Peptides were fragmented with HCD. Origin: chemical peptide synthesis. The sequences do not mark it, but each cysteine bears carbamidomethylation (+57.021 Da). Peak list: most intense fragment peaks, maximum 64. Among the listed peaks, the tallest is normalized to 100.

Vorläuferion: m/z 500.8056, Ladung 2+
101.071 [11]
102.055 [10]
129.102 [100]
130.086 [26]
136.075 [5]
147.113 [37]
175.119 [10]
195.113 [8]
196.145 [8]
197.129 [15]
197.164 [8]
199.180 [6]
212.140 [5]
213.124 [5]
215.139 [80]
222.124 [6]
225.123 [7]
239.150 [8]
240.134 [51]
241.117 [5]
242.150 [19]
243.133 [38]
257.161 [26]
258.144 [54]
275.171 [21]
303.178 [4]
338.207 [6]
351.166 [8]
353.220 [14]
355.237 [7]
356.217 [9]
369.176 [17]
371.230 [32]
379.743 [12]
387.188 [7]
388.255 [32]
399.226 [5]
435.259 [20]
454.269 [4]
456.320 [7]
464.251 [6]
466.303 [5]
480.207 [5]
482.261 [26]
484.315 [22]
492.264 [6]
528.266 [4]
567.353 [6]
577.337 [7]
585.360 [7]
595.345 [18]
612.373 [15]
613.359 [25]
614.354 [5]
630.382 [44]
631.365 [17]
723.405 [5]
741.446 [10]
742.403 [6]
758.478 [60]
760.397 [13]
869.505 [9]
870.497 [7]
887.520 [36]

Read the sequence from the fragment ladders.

The precursor at m/z 500.8056 with charge 2+ has a neutral mass of 999.597 Da.

y series, reading in from the C-terminus, initial value water plus a proton (19.018):
y1 147.113: +128.095 = K
y2 275.171: +128.058 = Q
y3 388.255: +113.084 = L/I
y5 630.382: +242.127 = a gap consistent with E + L/I, or K + N
y6 758.478: +128.096 = K
y7 887.520: +129.042 = E
Delta mass, final y ion to intact peptide (MH+): 113.08 = L/I

b ions read from the N-terminal end; the starting point is a proton (1.007):
b2 243.133: +242.126 = a gap consistent with E + L/I, or K + N
b3 371.230: +128.097 = K
b5 613.359: +242.129 = a gap consistent with E + L/I, or K + N
MH+ less water exceeds the last b ion by 369.23, corresponding to a stretch of undetermined residues

Together the steps give LEK<gap 242.129>LQK, with each open stretch written as its mass. Leu and Ile weigh the same, so both are written L.

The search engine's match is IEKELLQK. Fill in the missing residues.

242.129: EL, 242.127 by calculation
The whole peptide comes to 999.596 Da, against 999.597 measured.

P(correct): 0.99
Fragment assignments:
ion	m/z
y1	147.113
y2	275.171
y3	388.255
y5	630.382
y6	758.478
y6++	379.743
y7	887.520
b2	243.133
b3	371.230
b5	613.359
y1-H2O	129.102
y1-NH3	130.086
y2-H2O	257.161
y2-NH3	258.144
y4-NH3	484.315
y5-H2O	612.373
y6-NH3	741.446
y7-H2O	869.505
y7-NH3	870.497
y7-H2O++	435.259
b2-H2O	225.123
b3-H2O	353.220
b4-H2O	482.261
b5-H2O	595.345
a2	215.139
a5	585.360
LQ internal	242.150
ELL-H2O internal	338.207
LLQ internal	355.237
ELL internal	356.217
EKE-H2O internal	369.176
EKE internal	387.188
Q immonium	101.071
E immonium	102.055